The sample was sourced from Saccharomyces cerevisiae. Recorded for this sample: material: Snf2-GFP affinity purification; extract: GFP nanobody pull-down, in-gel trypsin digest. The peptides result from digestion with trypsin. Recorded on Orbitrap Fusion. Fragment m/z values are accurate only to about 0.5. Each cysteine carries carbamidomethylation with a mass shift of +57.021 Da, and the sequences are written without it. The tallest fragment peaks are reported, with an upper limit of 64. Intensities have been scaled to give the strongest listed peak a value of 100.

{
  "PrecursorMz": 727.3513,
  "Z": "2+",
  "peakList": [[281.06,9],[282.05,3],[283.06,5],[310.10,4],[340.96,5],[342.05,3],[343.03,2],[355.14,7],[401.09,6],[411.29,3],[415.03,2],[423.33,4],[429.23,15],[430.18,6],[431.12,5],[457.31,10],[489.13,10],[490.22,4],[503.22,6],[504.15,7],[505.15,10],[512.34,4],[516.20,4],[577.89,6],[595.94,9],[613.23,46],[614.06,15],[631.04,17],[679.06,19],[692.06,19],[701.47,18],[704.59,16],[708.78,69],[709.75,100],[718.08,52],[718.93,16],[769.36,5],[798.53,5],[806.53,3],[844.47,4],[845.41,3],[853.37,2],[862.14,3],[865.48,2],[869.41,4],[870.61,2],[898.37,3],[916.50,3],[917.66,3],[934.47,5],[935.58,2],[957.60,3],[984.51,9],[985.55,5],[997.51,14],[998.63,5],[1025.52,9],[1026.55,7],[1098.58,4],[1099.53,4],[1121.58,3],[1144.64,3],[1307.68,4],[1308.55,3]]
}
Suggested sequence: SGTSHDAIFS(+27.99)IYK (prob. 0.40)
Neutral mass: 1452.688 Da
Marked peaks:
310.10,y2
423.33,y3
595.94,y10-H2O^2+
718.08,precursor-H2O^2+
769.36,b8
798.53,y6
869.41,y7
898.37,b9-H2O
916.50,b9
984.51,y8
985.55,y8 isotope
1121.58,y9
1144.64,b11
1307.68,b12
1308.55,b12 isotope